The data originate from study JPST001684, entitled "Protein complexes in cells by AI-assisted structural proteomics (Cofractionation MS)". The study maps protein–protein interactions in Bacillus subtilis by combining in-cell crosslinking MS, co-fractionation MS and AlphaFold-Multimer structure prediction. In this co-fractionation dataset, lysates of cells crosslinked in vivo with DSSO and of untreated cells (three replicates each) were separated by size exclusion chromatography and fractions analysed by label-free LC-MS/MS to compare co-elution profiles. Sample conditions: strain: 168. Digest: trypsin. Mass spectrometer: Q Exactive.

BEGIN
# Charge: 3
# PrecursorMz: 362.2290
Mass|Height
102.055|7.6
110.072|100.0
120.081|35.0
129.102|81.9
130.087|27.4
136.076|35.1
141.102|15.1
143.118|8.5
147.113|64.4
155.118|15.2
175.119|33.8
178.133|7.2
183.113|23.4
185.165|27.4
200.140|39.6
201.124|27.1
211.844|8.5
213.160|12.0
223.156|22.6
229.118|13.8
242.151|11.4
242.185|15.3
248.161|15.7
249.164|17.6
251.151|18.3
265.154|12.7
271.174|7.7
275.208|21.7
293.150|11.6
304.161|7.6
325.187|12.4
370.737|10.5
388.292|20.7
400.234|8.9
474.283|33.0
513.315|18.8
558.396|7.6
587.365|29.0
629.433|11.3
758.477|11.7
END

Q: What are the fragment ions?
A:
  102.055 imm(E)
  129.102 y1-H2O
  130.087 y1-NH3
  147.113 y1
  200.140 a2
  242.151 internal AGI
  275.208 y2
  370.737 y7-H2O++
  388.292 y3
  558.396 y5
  629.433 y6
  758.477 y7

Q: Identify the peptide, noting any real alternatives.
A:
#1 NLVEAGIIKK, probability 99%

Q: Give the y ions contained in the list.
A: y1, y2, y3, y5, y6 and y7.